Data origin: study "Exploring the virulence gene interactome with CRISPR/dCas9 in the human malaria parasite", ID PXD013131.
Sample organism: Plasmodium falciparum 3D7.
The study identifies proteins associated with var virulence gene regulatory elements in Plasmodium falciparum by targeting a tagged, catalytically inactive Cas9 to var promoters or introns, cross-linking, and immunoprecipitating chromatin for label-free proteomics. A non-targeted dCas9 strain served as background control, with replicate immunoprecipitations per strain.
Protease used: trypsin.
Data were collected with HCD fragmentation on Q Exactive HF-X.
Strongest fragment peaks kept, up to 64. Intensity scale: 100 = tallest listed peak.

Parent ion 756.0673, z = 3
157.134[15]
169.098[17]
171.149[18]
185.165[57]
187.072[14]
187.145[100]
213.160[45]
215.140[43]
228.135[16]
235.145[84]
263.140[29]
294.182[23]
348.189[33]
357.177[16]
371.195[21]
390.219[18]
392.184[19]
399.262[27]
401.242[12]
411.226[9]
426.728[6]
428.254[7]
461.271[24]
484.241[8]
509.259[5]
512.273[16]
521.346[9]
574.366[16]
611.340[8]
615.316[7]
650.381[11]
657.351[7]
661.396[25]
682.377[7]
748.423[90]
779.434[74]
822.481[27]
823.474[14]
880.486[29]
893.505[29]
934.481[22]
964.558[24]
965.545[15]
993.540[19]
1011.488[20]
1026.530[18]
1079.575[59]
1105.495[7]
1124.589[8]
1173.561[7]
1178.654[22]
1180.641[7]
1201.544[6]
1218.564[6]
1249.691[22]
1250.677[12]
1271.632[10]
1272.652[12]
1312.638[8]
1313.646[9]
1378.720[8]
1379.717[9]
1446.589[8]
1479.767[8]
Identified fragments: 294.182 is y2+ +FK, 521.346 is y4+ +KV, 650.381 is y5+ +E, 822.481 is y7+ +TA, 893.505 is y8+ +A, 964.558 is y9+ +A, 1079.575 is y10+ +D, 1178.654 is y11+ +V, 1249.691 is y12+ +A, 1378.720 is y13+ +E, 1479.767 is y14+ +T, 934.481 is y18++, 1026.530 is y19++ +K(prop), 215.140 is b2+ +TL, 399.262 is b3+ +K(prop), 509.259 is b9++, 187.145 is a2+, 357.177 is internal AVDA, 371.195 is internal K(prop)GE, 428.254 is internal AEKV, 1379.717 is y13+ iso1
Possible peptides: {"TLK(prop)GETTTEAVDAATAEKVFK": "90%"}
Modified residues: propionylation on K3 | Elemental formula: C99H164N24O36 | Theoretical neutral mass: 2265.1740 Da | Precursor mass error: +2.7 ppm | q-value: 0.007 | From protein: Immunoglobulin G-binding protein G (spg, P06654) | Protein positions: 237-257 | Protein's organism: Streptococcus sp.